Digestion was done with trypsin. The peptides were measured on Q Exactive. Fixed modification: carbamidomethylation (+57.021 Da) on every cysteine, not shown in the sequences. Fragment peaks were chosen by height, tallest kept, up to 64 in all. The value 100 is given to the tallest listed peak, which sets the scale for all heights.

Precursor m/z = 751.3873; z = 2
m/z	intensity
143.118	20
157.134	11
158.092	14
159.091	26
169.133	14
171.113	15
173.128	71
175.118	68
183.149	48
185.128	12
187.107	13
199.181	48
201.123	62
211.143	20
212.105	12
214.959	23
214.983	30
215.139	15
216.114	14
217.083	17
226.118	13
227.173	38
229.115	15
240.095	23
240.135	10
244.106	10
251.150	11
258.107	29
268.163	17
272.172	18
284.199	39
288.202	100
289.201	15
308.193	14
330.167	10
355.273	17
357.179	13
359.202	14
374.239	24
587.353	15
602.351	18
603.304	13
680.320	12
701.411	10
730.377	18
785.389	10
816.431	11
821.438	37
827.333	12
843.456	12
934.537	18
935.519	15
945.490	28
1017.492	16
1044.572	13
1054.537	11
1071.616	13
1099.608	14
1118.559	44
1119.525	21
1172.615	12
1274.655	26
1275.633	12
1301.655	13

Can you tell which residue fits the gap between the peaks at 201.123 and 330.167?
A difference of 129.044 is observed; it matches glutamate (E), residue mass 129.043.

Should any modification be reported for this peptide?
No reportable modification.

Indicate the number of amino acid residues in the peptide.
The peptide is 14 residues long.

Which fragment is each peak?
y4+ = 374.239, y6+ = 602.351, y7+ = 701.411, y9+ = 945.490, y11+ = 1172.615, y12+ = 1301.655, b2+ = 201.123, b3+ = 330.167, y2-NH3+ = 187.107, a2+ = 173.128, internal-VEQ = 357.179

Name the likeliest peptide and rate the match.
1) TVEQVEDVLDGLGK, probability 99%

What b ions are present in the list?
b2 and b3.